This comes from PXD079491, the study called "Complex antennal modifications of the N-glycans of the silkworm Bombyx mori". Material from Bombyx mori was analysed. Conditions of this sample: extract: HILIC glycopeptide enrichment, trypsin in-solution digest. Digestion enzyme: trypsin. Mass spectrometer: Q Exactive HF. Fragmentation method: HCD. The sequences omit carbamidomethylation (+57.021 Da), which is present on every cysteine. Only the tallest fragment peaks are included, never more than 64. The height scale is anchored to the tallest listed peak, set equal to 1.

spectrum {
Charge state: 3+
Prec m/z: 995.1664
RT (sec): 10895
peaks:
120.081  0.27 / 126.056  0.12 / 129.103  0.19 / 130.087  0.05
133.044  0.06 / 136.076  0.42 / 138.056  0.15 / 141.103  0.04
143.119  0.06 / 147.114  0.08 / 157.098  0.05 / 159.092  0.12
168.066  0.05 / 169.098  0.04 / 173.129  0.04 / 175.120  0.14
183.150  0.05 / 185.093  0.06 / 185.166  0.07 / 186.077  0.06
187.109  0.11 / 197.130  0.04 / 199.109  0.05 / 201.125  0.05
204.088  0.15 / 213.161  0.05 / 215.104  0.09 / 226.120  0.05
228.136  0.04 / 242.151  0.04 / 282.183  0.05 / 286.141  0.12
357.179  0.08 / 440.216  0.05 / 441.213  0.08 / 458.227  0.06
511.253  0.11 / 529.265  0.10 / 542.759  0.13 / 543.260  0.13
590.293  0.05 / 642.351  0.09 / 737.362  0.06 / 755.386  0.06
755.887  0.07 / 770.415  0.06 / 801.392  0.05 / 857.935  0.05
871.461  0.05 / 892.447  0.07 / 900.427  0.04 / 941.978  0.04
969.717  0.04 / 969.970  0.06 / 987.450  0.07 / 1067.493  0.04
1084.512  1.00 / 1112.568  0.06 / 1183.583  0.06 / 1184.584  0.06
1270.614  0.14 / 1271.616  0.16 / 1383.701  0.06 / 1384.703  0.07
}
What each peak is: 175.120 = y1 +R | 590.293 = y5 | 737.362 = y6 +F | 900.427 = y7 +Y | 987.450 = y8 +S | 1084.512 = y9 +P | 542.759 = y9^2+ | 1183.583 = y10 +V | 1270.614 = y11 +S | 1383.701 = y12 +I | 215.104 = b2 +DV | 286.141 = b3 +A | 357.179 = b4 +A | 458.227 = b5 +T | 529.265 = b6 +A | 642.351 = b7 +L | 770.415 = b8 +Q | 871.461 = b9 +T | 1067.493 = y9-NH3 | 440.216 = b5-H2O | 511.253 = b6-H2O | 187.109 = a2 | 157.098 = int(PS-CO) | 173.129 = int(IS-CO) | 185.093 = int(PS) | 185.166 = int(VI-CO) | 197.130 = int(VP) | 201.125 = int(IS) | 213.161 = int(VI) | 228.136 = int(IN) | 242.151 = int(LQ) | 120.081 = immonium F | 133.044 = immonium C(cam) | 136.076 = immonium Y | 543.260 = y9^2+ isotope | 1184.584 = y10 isotope | 1271.616 = y11 isotope | 1384.703 = y12 isotope
Peptide call: DVAATALQTQINDCVISVPSYFTNAER (prob. 99%)
Formula: C128H203N35O45S | Calculated monoisotopic mass: 2982.4393 Da | Precursor mass error: +12.8 ppm | Intensity explained: 70% | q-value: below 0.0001 | Protein's organism: Bombyx mori